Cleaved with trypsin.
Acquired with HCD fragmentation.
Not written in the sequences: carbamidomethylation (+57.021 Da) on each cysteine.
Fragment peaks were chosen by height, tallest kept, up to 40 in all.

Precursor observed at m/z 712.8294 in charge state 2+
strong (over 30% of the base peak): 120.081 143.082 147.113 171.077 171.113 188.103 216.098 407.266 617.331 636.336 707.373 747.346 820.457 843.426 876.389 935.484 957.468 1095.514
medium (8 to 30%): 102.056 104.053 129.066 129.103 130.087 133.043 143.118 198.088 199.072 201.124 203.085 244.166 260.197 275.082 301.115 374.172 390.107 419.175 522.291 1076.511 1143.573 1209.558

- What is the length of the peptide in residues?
  12 residues in total.

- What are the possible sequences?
  NTNCDIANDFLK (0.99)

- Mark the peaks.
  120.081 immonium F; 129.103 y1-H2O; 130.087 y1-NH3; 133.043 immonium C(cam); 147.113 y1; 188.103 a2; 198.088 b2-H2O; 199.072 b2-NH3; 216.098 b2; 260.197 y2; 275.082 internal NC; 301.115 internal AND; 390.107 internal NCD; 407.266 y3; 522.291 y4; 636.336 y5; 707.373 y6; 820.457 y7; 935.484 y8; 1095.514 y9; 1209.558 y10

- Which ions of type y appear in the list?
  y1, y2, y3, y4, y5, y6, y7, y8, y9 and y10.

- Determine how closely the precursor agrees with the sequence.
  By calculation the m/z is 712.8274, which means an error of +2.9 ppm.

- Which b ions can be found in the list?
  b2.

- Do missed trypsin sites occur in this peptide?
  Missed cleavages: none.